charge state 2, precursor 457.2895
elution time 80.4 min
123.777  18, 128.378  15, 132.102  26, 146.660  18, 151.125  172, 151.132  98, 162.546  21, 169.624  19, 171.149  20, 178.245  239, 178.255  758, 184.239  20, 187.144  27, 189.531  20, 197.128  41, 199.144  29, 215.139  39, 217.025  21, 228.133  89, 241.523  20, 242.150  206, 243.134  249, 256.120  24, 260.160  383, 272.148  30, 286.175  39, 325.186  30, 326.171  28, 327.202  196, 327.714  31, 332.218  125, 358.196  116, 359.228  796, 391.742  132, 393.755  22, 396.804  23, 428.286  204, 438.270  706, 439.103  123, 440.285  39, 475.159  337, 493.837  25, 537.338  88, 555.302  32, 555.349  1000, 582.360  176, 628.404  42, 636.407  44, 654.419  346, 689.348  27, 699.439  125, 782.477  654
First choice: TLAGLVVQL (0.99)
Mods: none
Molecular formula: C42H76N10O12
Cleavages seen: 5 of 8
Order not fixed by the main ion series: T1-L2, G4-V6
Ion assignments: 132.102 (y1) | 171.149 (internal VV-28) | 187.144 (a2) | 197.128 (b2-18) | 199.144 (internal VV) | 215.139 (b2) | 228.133 (internal VQ) | 242.150 (y2-18) | 243.134 (y2-17) | 260.160 (y2) | 286.175 (b3) | 325.186 (b4-18) | 327.202 (internal VVQ) | 359.228 (y3) | 438.270 (b5-18) | 440.285 (y4-18) | 537.338 (b6-18) | 555.349 (b6) | 628.404 (y6) | 636.407 (b7-18) | 654.419 (b7) | 699.439 (y7) | 782.477 (b8)

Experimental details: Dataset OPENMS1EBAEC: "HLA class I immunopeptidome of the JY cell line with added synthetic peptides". Material from Homo sapiens was analysed. HLA class I peptides from JY cells, spiked with synthetic peptides; DDA LC-MS/MS with precursor range 400-650 m/z. Recorded for this sample: strain: JY cell line. These peptides were analyzed without prior protease digestion. Ions fragmented via CID.